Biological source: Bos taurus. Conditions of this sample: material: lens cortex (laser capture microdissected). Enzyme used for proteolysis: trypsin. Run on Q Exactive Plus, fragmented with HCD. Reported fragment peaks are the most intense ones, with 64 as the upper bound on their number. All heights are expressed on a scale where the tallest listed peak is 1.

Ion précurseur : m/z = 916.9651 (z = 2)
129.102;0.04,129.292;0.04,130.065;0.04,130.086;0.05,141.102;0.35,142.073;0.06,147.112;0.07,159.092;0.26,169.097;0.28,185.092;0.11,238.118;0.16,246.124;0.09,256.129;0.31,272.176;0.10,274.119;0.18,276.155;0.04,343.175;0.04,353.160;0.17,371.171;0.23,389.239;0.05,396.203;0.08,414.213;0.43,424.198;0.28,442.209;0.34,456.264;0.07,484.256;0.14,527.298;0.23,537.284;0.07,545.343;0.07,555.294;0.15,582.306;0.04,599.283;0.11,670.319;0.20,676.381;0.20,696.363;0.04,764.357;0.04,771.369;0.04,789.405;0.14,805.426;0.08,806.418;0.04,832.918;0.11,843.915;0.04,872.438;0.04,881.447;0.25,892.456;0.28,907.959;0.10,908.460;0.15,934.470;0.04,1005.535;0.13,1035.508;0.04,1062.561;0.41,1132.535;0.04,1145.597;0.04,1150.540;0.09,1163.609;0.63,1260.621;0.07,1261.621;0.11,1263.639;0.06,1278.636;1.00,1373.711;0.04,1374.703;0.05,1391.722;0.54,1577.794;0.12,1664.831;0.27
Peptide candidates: {"APSWIDTGLSEMRLEK": "confident, 99%"}
Formula: C80H129N21O26S
Precursor mass error: +1.0 ppm
Intensity explained: 92%
Protein match: Alpha-crystallin B chain (CRYAB, P02510)
Neutral mass: 1831.916 Da
Marked peaks:
  147.112 y1
  276.155 y2
  389.239 y3
  545.343 y4
  676.381 y5
  805.426 y6
  892.456 y7
  1005.535 y8
  1062.561 y9
  1163.609 y10
  582.306 y10²⁺
  1278.636 y11
  1391.722 y12
  696.363 y12²⁺
  1577.794 y13
  789.405 y13²⁺
  1664.831 y14
  832.918 y14²⁺
  881.447 y15²⁺
  169.097 b2
  256.129 b3
  442.209 b4
  555.294 b5
  670.319 b6
  771.369 b7
  843.915 b15²⁺
  129.102 y1-H2O
  130.086 y1-NH3
  1145.597 y10-H2O
  1260.621 y11-H2O
  1261.621 y11-NH3
  1373.711 y12-H2O
  1374.703 y12-NH3
  872.438 y15-H2O²⁺
  238.118 b3-H2O
  424.198 b4-H2O
  537.284 b5-H2O
  141.102 a2
  414.213 a4
  527.298 a5
  907.959 precursor-H2O²⁺
  185.092 int PS
  246.124 int SW-CO
  274.119 int SW
  353.160 int PSW-H2O
  371.171 int PSW
  484.256 int PSWI
  599.283 int PSWID
  159.092 imm(W)
  908.460 precursor-H2O²⁺+i